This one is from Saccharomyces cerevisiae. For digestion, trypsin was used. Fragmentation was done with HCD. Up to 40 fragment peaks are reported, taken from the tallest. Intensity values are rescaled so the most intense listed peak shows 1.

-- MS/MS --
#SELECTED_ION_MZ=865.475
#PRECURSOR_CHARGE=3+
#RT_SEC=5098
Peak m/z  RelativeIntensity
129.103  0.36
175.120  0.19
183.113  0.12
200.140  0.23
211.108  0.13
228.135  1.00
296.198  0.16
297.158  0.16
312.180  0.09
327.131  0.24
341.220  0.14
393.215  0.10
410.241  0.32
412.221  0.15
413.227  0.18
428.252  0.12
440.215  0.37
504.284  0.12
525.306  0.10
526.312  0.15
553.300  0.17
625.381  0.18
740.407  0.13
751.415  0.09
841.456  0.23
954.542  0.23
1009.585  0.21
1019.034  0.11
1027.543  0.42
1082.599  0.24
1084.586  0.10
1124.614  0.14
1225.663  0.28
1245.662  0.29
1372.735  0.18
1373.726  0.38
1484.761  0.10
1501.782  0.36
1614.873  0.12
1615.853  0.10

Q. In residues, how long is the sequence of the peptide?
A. The peptide is 22 residues long.

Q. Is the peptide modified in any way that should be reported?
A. None to report.

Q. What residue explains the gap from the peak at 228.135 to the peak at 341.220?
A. Peak-to-peak difference 113.085; matches leucine or isoleucine (L/I), residue mass 113.084.

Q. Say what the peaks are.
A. b2 (228.135), y17++ (1027.543), y11 (1373.726), int LPDN (440.215), y12 (1501.782), b4-H2O (410.241), y10 (1245.662), y9 (1082.599), int PDN (327.131), y8 (954.542), a2 (200.140), y7 (841.456), y1 (175.120), y5 (625.381), y3 (413.227), int PDNLI (553.300), y4 (526.312), b3 (341.220), b2-NH3 (211.108), y6 (740.407), b4 (428.252), y13 (1614.873), y17-NH3++ (1019.034), y12-NH3 (1484.761), y2 (312.180)

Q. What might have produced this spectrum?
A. {"INISLPDNLIQQYQLTDVLTHR": "99%"}

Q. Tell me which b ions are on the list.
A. b2, b3 and b4.